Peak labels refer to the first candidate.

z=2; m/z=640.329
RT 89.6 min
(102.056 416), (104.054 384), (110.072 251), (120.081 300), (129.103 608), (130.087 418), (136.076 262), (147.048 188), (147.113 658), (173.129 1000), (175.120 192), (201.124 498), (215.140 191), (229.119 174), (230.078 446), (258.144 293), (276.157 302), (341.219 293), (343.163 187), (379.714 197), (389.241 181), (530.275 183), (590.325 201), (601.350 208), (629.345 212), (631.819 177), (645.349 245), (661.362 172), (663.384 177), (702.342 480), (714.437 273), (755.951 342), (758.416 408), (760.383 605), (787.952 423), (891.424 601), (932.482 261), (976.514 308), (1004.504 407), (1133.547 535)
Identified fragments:
- y1, 147.11
- y2, 276.16
- y3, 389.24
- b4, 530.28
- b5, 629.35
- b6, 760.38
- b7, 891.42
- b8, 1004.50
- b9, 1133.55
- y1-H2O, 129.10
- y1-NH3, 130.09
- y2-H2O, 258.14
- a5, 601.35
- a8, 976.51
- prec-NH3++, 631.82
- immonium E, 102.06
- immonium M, 104.05
- immonium F, 120.08
Best match: RFPEVMMLEK
Match confidence: 0.99
Other contenders: none
Modified residues: none
Calculated monoisotopic mass: 1278.6465 Da
Explained intensity: 50%
Bonds covered: 6 of 9
Order not fixed by the main ion series: R1-E4

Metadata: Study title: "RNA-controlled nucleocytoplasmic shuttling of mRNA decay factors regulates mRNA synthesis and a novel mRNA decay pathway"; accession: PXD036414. The sample analysed here came from Saccharomyces cerevisiae. Sample details: treatment: anti-FLAG pull-down (bait Xrn1-FLAG); extract: SDS-PAGE in-gel tryptic digest. The digest was prepared with trypsin. Measured on Q Exactive (HCD).